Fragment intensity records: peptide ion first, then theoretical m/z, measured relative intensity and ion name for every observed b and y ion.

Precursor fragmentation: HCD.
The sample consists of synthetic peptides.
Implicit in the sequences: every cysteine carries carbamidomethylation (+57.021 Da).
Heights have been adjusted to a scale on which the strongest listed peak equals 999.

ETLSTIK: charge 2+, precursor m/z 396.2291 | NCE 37
147.113  939 (y1), 231.098  40 (b2),
260.197  579 (y2), 361.245  290 (y3),
448.277  999 (y4), 561.361  280 (y5),
662.408  40 (y6)

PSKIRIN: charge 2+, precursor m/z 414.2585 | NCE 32
133.061  60 (y1), 185.092  100 (b2),
291.690  40 (b5(2+)), 322.216  40 (y5(2+)),
365.732  90 (y6(2+)), 402.246  90 (y3),
515.330  300 (y4), 582.372  30 (b5),
643.425  320 (y5), 730.457  999 (y6)

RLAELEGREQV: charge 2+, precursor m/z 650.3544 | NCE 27
246.145  80 (y2), 463.264  320 (b8(2+)),
470.272  420 (b4), 527.786  450 (b9(2+)),
583.356  70 (b5), 588.310  819 (y5),
591.815  370 (b10(2+)), 712.399  999 (b6),
717.353  70 (y6), 769.420  100 (b7),
830.437  370 (y7), 1030.516  270 (y9),
1143.600  350 (y10)

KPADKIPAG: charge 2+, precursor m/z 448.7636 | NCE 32
147.076  20 (y2), 226.155  70 (b2),
244.129  999 (y3), 297.192  30 (b3),
327.203  10 (b6(2+)), 357.213  100 (y4),
375.729  50 (b7(2+)), 384.716  400 (y8(2+)),
411.248  100 (b8(2+)), 412.219  629 (b4),
485.308  20 (y5), 540.314  90 (b5),
600.335  70 (y6), 653.398  270 (b6),
671.372  100 (y7), 768.425  170 (y8)

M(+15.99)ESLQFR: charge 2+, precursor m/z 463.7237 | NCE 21
175.119  130 (y1), 277.085  529 (b2),
322.187  380 (y2), 325.685  20 (y5(2+)),
364.117  140 (b3), 450.246  340 (y3),
477.201  40 (b4), 563.330  290 (y4),
605.260  50 (b5), 650.362  999 (y5),
752.328  20 (b6), 779.405  160 (y6)

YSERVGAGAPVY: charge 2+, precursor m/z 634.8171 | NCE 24
182.081  130 (y1), 251.103  10 (b2),
281.150  20 (y2), 378.202  649 (y3),
446.220  140 (b9(2+)), 449.239  30 (y4),
494.746  500 (b10(2+)), 506.261  20 (y5),
536.246  20 (b4), 544.280  340 (b11(2+)),
577.298  10 (y6), 634.320  70 (y7),
635.315  250 (b5), 692.336  30 (b6),
733.388  10 (y8), 763.373  60 (b7),
820.395  50 (b8), 889.489  10 (y9),
891.432  999 (b9), 1018.532  20 (y10),
1087.553  180 (b11), 1105.564  20 (y11)